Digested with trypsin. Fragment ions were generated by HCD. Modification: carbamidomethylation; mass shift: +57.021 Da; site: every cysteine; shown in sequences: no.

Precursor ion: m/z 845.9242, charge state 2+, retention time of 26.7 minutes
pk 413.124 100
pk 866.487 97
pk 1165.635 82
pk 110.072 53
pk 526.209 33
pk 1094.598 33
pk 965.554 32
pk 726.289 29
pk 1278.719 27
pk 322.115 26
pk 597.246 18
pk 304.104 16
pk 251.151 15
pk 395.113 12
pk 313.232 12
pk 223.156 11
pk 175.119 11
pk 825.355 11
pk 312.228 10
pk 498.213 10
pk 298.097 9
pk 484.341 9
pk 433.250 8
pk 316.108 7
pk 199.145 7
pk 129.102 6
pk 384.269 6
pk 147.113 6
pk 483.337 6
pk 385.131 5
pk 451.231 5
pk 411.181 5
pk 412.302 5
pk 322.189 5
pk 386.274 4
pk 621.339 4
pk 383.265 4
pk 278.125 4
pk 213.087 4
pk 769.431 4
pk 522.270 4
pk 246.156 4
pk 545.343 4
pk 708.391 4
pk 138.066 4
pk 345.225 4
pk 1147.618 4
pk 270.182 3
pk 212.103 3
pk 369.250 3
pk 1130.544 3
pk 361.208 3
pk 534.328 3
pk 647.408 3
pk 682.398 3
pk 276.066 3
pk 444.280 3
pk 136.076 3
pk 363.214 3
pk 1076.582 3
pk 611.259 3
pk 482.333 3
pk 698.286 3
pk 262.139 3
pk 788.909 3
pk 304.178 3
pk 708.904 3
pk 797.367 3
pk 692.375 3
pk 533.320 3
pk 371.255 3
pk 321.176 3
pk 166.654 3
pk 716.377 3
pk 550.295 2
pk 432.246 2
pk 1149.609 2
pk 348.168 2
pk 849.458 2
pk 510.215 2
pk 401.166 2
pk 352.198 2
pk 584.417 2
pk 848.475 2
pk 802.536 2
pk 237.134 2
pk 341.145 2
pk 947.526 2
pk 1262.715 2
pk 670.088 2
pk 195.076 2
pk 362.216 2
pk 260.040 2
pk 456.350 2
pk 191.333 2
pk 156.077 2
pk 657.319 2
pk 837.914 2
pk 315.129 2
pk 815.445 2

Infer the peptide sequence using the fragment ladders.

Precursor record: m/z 845.9242 | charge 2+ | neutral mass 1689.834 Da.

The y ions, taken from the C-terminus, build up from water plus a proton (19.018):
y1 175.119: +156.101 = R
y2 246.156: +71.037 = A
y3 345.225: +99.069 = V
y5 545.343: +200.118 = a gap that may be L/I + S, or T + V (this step gives no order)
y6 682.398: +137.055 = H
y7 769.431: +87.033 = S
y8 866.487: +97.056 = P
y9 965.554: +99.067 = V
y10 1094.598: +129.044 = a mass that would fit E
y11 1165.635: +71.037 = A
y12 1278.719: +113.084 = L/I
Taking the last y ion from MH+ leaves 412.12 = residues not identified by this step

b-ion series, N-terminus onward, starting at 1.007 (a proton):
b2 276.066: +275.059 = a gap that may be C(+57.02) + D (this step gives no order)
b3 413.124: +137.058 = H
b4 526.209: +113.085 = L/I
b5 597.246: +71.037 = A
b6 726.289: +129.043 = a mass that would fit E
b7 825.355: +99.066 = V

What the steps support is <275.059>HLA<129.043>VPSH<200.118>VAR; they leave the rest open. L stands for leucine or isoleucine, which have the same mass.

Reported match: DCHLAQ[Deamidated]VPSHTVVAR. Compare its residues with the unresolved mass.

DC[Carbamidomethyl] accounts for the 275.059 gap (calc. 275.058).
Q[Deamidated] accounts for the 129.043 gap (calc. 129.043).
TV accounts for the 200.118 gap (calc. 200.116).
Calculated mass 1689.826 Da; observed 1689.834 Da.

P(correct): 0.99
Matched peaks:
* 175.119 = y1
* 246.156 = y2
* 345.225 = y3
* 545.343 = y5
* 682.398 = y6
* 769.431 = y7
* 866.487 = y8
* 965.554 = y9
* 1094.598 = y10
* 1165.635 = y11
* 1278.719 = y12
* 708.391 = y13++
* 276.066 = b2
* 413.124 = b3
* 526.209 = b4
* 597.246 = b5
* 726.289 = b6
* 825.355 = b7
* 848.475 = y8-H2O
* 849.458 = y8-NH3
* 1076.582 = y10-H2O
* 1147.618 = y11-H2O
* 395.113 = b3-H2O
* 385.131 = a3
* 498.213 = a4
* 797.367 = a7
* 199.145 = int VV
* 223.156 = int HL-CO
* 251.151 = int HL
* 270.182 = int VVA
* 298.097 = int CH
* 322.189 = int HLA
* 411.181 = int CHL
* 451.231 = int HLAQ[Deamidated]
* 522.270 = int PSHTV
* 621.339 = int PSHTVV
* 110.072 = imm H